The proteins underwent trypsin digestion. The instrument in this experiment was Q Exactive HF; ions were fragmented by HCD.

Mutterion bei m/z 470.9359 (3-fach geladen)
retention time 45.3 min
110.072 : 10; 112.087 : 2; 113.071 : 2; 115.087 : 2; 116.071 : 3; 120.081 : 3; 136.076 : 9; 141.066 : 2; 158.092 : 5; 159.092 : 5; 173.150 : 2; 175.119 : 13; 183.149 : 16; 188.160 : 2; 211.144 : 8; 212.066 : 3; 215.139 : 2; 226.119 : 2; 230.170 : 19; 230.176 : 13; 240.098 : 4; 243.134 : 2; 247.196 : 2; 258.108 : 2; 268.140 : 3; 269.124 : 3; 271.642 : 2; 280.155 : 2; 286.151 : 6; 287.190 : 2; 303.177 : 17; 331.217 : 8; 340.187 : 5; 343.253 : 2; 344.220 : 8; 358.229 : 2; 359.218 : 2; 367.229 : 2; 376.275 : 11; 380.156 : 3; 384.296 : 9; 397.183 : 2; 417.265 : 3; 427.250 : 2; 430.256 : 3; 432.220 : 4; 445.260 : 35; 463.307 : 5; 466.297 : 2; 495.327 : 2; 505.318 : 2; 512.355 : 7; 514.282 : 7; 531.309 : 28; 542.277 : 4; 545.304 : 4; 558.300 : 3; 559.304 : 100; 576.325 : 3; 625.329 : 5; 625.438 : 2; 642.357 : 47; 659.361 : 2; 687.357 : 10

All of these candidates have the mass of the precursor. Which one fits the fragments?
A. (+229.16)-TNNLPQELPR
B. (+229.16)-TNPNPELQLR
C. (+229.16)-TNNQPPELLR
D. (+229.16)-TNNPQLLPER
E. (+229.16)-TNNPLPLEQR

Option E. b and y ions matched: 5 for A, 3 for B, 5 for C, 4 for D and 8 for E.

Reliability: very strong, 99%
Ions assigned: 112.087 = imm. R-NH3, 158.092 = y1-NH3, 175.119 = y1, 183.149 = int PL-CO, 211.144 = int PL, 215.139 = int LE-CO, 230.170 = whole tag, 240.098 = int EQ-H2O, 243.134 = int LE, 258.108 = int EQ, 286.151 = y2-NH3, 303.177 = y2, 331.217 = b1, 340.187 = int PLE, 417.265 = a2, 427.250 = b2-H2O, 432.220 = y3, 445.260 = b2, 531.309 = a3, 542.277 = b3-NH3, 545.304 = y4, 559.304 = b3, 625.329 = y5-NH3, 642.357 = y5